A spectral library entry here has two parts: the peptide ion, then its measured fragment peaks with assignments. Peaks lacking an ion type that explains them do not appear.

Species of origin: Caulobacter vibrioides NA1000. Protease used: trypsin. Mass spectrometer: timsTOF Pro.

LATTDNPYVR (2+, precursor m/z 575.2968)
286.175 (118) = b3
432.170 (109) = internal TTDN
432.714 (84) = y7(2+)
484.245 (69) = b5-H2O
516.296 (66) = y4-H2O
534.300 (508) = y4
598.283 (84) = b6-H2O
599.267 (56) = b6-NH3
616.297 (68) = b6
648.345 (618) = y5
763.370 (990) = y6
846.403 (109) = y7-H2O
864.420 (671) = y7
947.440 (194) = y8-H2O
948.457 (380) = y8-NH3
958.434 (203) = b9-NH3
965.468 (999) = y8
1018.493 (381) = y9-H2O
1036.512 (577) = y9
Estimated probability: 0.99

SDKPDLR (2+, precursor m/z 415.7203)
226.151 (30) = internal KP
242.131 (66) = y4-NH3(2+)
271.174 (22) = y2-NH3
288.200 (725) = y2
306.182 (24) = y5-NH3(2+)
313.151 (18) = b3-H2O
314.688 (36) = y5(2+)
386.201 (30) = y3-NH3
403.223 (18) = y3
406.719 (23) = parent-H2O(2+)
428.211 (28) = b4
483.256 (78) = y4-NH3
500.282 (999) = y4
543.236 (19) = b5
611.348 (16) = y5-NH3
628.373 (145) = y5
Estimated probability: 0.90

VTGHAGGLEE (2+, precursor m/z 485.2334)
259.089 (96) = y2-H2O
338.179 (32) = b8-H2O(2+)
426.694 (49) = y9-H2O(2+)
438.248 (110) = a5
466.238 (177) = b5
495.264 (40) = a6
523.261 (47) = b6
552.290 (101) = a7
580.281 (495) = b7
665.371 (434) = a8
675.359 (88) = b8-H2O
693.367 (999) = b8
769.349 (184) = y8
804.410 (158) = b9-H2O
822.413 (245) = b9
870.394 (264) = y9
Estimated probability: 0.99

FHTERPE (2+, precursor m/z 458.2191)
245.109 (42) = y2
257.137 (90) = a2
285.132 (223) = b2
369.183 (42) = internal TER-H2O
384.187 (11) = y3-NH3
387.196 (86) = internal TER
401.211 (29) = y3
513.230 (15) = y4-NH3
530.255 (100) = y4
613.291 (88) = y5-H2O
631.302 (999) = y5
750.346 (372) = y6-H2O
768.359 (295) = y6
768.380 (16) = b6
915.432 (77) = parent
Estimated probability: 0.99